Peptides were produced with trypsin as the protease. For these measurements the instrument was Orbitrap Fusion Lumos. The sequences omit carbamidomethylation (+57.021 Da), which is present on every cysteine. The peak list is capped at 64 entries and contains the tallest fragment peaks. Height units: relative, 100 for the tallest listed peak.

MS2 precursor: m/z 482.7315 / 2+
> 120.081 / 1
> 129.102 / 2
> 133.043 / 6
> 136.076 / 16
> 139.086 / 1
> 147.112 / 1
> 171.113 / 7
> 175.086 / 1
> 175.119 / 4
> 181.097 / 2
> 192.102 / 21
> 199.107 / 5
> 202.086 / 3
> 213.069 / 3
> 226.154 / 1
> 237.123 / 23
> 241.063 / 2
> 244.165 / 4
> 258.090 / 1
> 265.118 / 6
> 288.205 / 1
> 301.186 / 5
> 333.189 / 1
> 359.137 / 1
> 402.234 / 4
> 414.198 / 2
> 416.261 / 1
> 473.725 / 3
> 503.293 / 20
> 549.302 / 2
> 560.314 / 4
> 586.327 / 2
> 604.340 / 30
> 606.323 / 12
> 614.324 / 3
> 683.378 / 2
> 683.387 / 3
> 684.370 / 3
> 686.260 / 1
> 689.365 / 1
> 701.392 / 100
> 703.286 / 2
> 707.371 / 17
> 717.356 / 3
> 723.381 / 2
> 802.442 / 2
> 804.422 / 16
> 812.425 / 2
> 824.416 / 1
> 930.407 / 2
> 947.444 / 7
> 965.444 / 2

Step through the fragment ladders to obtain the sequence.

The 2+ precursor at m/z 482.7315 corresponds to a neutral mass of 963.448 Da.

y series, read from the C-terminus, beginning at water plus a proton (19.018):
y1 147.112: +128.094 = K
y2 244.165: +97.053 = P
y3 301.186: +57.021 = G
y4 402.234: +101.048 = T
y5 549.302: +147.068 = F
y6 606.323: +57.021 = G
y7 707.371: +101.048 = T
y8 804.422: +97.051 = P
Last y -> MH+ (whole peptide): 160.03 = C(+57.02)

We read the b series from the N-terminus, starting from a proton (1.007):
b2 258.090: +257.083 = a gap consistent with C(+57.02) + P, or E + Q
b3 359.137: +101.047 = T

The matched peptide reads CPTGFTGPK and has a calculated mass of 963.448 Da.

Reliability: 0.99
Ions assigned: {"y1+ +K": 147.112, "y2+ +P": 244.165, "y3+ +G": 301.186, "y4+ +T": 402.234, "y5+ +F": 549.302, "y6+ +G": 606.323, "y7+ +T": 707.371, "y8+ +P": 804.422, "b2+ +CP": 258.090, "b3+ +T": 359.137, "y1-H2O+": 129.102, "y2-H2O+": 226.154, "y7-H2O+": 689.365, "b7-H2O+": 703.286, "a1+": 133.043, "precursor-H2O++": 473.725, "imm(F)": 120.081}